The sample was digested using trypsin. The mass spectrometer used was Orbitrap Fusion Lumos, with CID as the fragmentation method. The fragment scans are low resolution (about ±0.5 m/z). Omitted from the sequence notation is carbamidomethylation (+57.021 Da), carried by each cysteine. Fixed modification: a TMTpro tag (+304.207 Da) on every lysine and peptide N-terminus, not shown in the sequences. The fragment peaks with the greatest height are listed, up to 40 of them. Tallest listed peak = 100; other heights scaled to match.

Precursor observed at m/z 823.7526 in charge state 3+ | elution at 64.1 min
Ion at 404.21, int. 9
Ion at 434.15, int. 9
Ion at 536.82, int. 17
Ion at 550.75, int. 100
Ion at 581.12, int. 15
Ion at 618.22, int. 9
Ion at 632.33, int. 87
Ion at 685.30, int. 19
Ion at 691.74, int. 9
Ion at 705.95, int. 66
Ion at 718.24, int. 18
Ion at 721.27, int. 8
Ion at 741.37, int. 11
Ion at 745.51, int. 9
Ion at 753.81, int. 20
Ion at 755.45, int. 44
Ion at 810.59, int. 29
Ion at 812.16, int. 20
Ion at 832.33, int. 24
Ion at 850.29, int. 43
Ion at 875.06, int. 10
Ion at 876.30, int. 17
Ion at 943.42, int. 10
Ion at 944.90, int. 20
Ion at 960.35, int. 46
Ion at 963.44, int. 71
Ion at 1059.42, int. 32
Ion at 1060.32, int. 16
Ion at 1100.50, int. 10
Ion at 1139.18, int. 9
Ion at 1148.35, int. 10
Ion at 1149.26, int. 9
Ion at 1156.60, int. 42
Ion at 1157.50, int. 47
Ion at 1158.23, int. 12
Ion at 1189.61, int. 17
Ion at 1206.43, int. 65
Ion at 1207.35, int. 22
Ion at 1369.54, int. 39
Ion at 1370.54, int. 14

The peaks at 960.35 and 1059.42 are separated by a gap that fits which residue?
The peaks are 99.07 apart, matching valine (V) with residue mass 99.07.

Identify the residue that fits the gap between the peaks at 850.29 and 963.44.
That is a gap of 113.15, so it matches leucine or isoleucine (L/I) (residue mass 113.08).

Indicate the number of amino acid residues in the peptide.
It contains 18 residues.

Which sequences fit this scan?
VTSEELHYFVQNHFTSAR, 99%

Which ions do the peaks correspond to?
404.21: b1
434.15: y4
550.75: b7++
581.12: y5
632.33: b8++
685.30: y11++
705.95: b9++
718.24: y6
721.27: b4
753.81: y12++
755.45: b10++
810.59: y13++ or b11-H2O++
832.33: y7
850.29: b5
875.06: y14++
876.30: b12++
943.42: y8-NH3
944.90: b13++
960.35: y8
963.44: b6
1059.42: y9
1060.32: y9 iso1
1100.50: b7
1139.18: b17-H2O++
1148.35: b17++
1206.43: y10
1207.35: y10 iso1
1369.54: y11
1370.54: y11 iso1

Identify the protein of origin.
Cytochrome b-c1 complex subunit 2, mitochondrial (UQCRC2, P22695), residues 200 to 217.

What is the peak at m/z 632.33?
It is b8++ at m/z 632.33: the first 8 residues (VTSEELHY), charge 2+.